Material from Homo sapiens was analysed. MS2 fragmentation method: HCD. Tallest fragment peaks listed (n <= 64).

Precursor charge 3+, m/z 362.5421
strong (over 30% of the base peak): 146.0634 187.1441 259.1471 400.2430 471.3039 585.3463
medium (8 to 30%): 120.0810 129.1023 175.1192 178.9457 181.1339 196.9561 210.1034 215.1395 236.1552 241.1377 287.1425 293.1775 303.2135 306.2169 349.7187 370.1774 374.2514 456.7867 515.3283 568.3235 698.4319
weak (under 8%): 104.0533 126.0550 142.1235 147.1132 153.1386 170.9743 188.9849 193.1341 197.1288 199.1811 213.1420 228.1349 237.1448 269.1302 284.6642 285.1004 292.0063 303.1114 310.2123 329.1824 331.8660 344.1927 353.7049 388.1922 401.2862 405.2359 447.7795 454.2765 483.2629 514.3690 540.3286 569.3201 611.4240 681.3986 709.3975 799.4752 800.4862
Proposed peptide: [Acetyl]-MLTINPAKR - 99%
Chemical formula: C47H84N14O13S
Mass error: -1.7 ppm
Observed mass: 1084.604 Da
Residues the ladder does not order: none
Interpreted peaks:
Imm-M 104.05
a1 146.06
y1 175.12
LT-CO internal 187.14
LT-H2O internal 197.13
LT internal 215.14
IN internal 228.13
y4 2+ 236.16
a2 259.15
b2-H2O 269.13
y5-NH3 2+ 284.66
b2 287.14
y5 2+ 293.18
y2 303.21
TIN internal 329.18
y6 2+ 349.72
b3-H2O 370.18
y3 374.25
b3 388.19
y7 2+ 400.24
y8-H2O 2+ 447.78
y4-NH3 454.28
y8 2+ 456.79
y4 471.30
b4-H2O 483.26
y5-NH3 568.32
y5 585.35
y6-NH3 681.40
y6 698.43
y7 799.48